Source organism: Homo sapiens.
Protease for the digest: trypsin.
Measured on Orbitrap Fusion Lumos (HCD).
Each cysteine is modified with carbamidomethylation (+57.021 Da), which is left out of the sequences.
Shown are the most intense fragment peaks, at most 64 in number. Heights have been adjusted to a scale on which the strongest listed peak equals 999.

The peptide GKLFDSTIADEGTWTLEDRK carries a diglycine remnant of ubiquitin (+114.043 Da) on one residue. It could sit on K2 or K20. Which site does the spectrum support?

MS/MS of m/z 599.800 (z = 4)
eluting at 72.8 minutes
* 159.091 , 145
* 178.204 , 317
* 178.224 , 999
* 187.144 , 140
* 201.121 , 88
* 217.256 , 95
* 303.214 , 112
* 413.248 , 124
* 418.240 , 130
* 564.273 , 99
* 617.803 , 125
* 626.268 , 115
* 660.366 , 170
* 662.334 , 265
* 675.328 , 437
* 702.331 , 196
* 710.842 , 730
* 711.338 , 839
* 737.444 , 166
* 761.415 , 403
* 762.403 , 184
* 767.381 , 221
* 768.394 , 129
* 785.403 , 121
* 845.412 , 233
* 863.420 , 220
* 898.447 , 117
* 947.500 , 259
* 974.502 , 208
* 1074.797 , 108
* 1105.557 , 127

The modification sits at K2, so the peptide is GK(gg)LFDSTIADEGTWTLEDRK. The modification must be on K2, not on K20, to fit y11++ at 675.328, y12++ at 710.842 and y6+ at 761.415.

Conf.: confident
Assignments: 159.09 immonium W | 303.21 y2+ | 413.25 b3+ | 418.24 y3+ | 617.80 y10++ | 660.37 y5+ | 675.33 y11++ | 702.33 y12-NH3++ | 710.84 y12++ | 711.34 y12++ isotope | 761.42 y6+ | 767.38 y13++ | 845.41 b7-H2O+ | 863.42 b7+ | 947.50 y7+ | 1105.56 y9+